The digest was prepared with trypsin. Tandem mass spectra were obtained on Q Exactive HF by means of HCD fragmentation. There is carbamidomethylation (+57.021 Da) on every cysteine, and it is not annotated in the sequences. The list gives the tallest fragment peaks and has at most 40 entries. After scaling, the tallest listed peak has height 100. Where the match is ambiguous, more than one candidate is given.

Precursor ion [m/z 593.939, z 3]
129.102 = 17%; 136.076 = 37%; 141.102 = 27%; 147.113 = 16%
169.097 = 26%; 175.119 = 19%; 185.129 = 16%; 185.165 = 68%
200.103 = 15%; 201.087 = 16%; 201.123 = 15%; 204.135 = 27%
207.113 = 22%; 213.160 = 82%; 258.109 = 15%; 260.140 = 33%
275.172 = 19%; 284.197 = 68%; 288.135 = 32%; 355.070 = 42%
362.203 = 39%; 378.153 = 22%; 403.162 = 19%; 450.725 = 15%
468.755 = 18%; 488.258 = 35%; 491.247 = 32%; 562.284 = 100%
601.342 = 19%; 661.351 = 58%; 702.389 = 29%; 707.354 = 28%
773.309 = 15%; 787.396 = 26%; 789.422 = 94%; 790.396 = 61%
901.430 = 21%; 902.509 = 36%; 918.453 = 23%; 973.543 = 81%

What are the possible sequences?
1) TWDAETSAQEVAESAGK | 99%

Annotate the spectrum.
129.102  y1-H2O
147.113  y1
204.135  y2
260.140  a2
275.172  y3
288.135  b2
362.203  y4
403.162  b3
450.725  y9-H2O++
491.247  y5
562.284  y6
661.351  y7
773.309  b7-H2O
790.396  y8
901.430  y9-NH3
918.453  y9

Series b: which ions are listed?
b2 and b3.